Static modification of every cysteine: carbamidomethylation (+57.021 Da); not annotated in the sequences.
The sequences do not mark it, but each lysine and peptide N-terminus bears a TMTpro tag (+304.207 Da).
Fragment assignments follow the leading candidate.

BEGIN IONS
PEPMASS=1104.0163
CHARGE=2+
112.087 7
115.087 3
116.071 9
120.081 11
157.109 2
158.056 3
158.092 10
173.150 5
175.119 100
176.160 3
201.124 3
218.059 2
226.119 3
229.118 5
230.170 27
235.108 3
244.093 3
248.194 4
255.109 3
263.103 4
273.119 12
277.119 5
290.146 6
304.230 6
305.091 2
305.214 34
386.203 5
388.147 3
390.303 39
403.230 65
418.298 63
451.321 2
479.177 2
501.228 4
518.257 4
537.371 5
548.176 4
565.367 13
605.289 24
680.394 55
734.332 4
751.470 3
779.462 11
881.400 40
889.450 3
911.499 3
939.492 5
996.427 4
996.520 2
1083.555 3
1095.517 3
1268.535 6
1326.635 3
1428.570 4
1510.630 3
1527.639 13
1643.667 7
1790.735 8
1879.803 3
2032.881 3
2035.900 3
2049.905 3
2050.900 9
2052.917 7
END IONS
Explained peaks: 112.087: immonium R-NH3, 120.081: immonium F, 157.109: y1-H2O, 158.092: y1-NH3, 175.119: y1, 201.124: int(DL-CO), 218.059: int(CG), 229.118: int(DL), 235.108: int(FD-CO), 244.093: int(QD), 263.103: int(FD), 273.119: y2-NH3, 277.119: int(FE), 290.146: y2, 305.091: int(CGS), 305.214: intact tag, 386.203: y3-NH3, 388.147: int(GSQD), 390.303: a1, 403.230: y3, 418.298: b1, 479.177: int(DFES), 501.228: y4-NH3, 518.257: y4, 537.371: a2, 565.367: b2, 605.289: y5, 680.394: b3, 734.332: y6, 751.470: a4, 779.462: b4, 881.400: y7, 911.499: a5, 939.492: b5, 996.427: y8, 996.520: b6, 1083.555: b7, 1268.535: y11, 1326.635: b9, 1428.570: y12, 1527.639: y13
Putative peptide: LFDVCGSQDFESDLDR - 99%
Mods: only the fixed ones
Elemental formula: C88[13C]7H144N22[15N]2O34S
Precursor mass error: +0.3 ppm
Matched intensity: 83%
Bond coverage: 15 of 15
Protein match: DNA repair protein RAD50 (RAD50, Q92878)
Organism: Homo sapiens

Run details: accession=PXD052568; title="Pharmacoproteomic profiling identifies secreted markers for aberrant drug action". organism=Homo sapiens. The sample: strain: HepaRG. Enzymatic digestion was performed using trypsin.